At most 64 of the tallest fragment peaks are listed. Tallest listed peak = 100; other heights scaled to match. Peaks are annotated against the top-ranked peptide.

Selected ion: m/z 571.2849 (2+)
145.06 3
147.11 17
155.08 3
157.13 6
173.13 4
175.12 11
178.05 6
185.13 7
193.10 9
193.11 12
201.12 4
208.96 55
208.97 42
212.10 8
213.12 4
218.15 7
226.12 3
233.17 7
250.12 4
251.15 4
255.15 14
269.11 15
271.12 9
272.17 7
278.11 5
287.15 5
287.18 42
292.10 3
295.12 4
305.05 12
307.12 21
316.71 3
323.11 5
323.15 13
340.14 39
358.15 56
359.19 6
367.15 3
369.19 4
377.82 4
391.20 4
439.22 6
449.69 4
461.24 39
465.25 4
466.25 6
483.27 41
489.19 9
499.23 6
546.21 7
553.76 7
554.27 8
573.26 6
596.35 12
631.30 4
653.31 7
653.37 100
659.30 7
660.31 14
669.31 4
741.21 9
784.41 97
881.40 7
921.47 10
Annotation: {"175.12": "y1", "193.10": "a2", "212.10": "internal-PN", "255.15": "y2-NH3", "269.11": "internal-HM", "272.17": "y2", "340.14": "b3-H2O", "358.15": "b3", "369.19": "y3-NH3", "439.22": "internal-HMGL", "461.24": "y8++", "483.27": "y4", "489.19": "b4", "546.21": "b5", "596.35": "y5", "631.30": "a6", "653.37": "y6", "659.30": "b6", "784.41": "y7", "921.47": "y8"}
Proposed sequence: GYHMGLPNPR, probability 0.99
Mods: none
Intensity explained: 54%
Backbone bonds with an ion: 7 of 9
Protein match: Semaphorin-7A (Sema7a, Q9QUR8)
Location: 351-360
Measured neutral mass: 1140.555 Da
Residues whose order the peaks leave open: G1-Y2, P7-N8

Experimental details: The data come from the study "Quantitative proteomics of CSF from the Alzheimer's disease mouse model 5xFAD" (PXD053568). Organism: Mus musculus. Recorded for this sample: material: cerebrospinal fluid. Digestion protease: trypsin. Measured on Q Exactive HF (HCD).